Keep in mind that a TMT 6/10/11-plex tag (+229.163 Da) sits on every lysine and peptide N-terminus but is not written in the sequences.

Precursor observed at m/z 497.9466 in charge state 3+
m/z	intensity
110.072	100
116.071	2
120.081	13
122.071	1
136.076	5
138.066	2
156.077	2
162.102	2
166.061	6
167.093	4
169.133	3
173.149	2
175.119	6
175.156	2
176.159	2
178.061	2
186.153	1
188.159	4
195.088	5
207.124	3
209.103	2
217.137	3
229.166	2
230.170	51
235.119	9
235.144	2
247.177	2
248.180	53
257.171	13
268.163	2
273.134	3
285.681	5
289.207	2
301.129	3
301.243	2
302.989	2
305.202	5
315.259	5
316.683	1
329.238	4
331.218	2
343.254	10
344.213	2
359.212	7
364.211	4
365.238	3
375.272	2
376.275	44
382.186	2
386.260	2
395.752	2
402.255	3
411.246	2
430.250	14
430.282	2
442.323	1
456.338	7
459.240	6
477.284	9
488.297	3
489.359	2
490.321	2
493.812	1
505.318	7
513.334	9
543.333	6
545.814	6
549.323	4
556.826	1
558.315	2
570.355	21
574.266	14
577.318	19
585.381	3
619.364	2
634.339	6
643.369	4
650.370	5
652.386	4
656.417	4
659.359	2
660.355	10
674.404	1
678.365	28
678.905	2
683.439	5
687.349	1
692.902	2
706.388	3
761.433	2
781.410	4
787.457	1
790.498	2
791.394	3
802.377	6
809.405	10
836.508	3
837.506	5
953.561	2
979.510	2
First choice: EAFTMIGHK
Estimated probability: 99%
PTMs: only the fixed ones; Formula: C62[13C]8H112N14[15N]2O17S; Calculated mass: 1490.8321 Da; Error: -9.5 ppm; Cleavages seen: 8 of 8; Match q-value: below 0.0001; From protein: Complement factor H (CFH, F7E3H8)
What each peak is:
110.072	imm H
120.081	imm F
167.093	internal GH-CO
195.088	internal GH
230.170	cleaved tag
257.171	y2++
285.681	y3++
331.218	a1
359.212	b1
376.275	y1
402.255	a2
430.250	b2
513.334	y2
549.323	a3
558.315	y8-H2O++
570.355	y3
577.318	b3
650.370	a4
660.355	b4-H2O
678.365	b4
683.439	y4
781.410	a5
791.394	b5-H2O
809.405	b5
979.510	b7

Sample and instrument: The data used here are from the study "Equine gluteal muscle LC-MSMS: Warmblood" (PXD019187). The biological source of the sample is Equus caballus. Experimental condition: strain: Warmblood; material: gluteus medius muscle; mixed groups: myofibrillar myopathy and control horses in one TMT10 set; extract: RIPA buffer protein extract, tryptic peptides. The protease used was trypsin. The measurements were made on Q Exactive HF.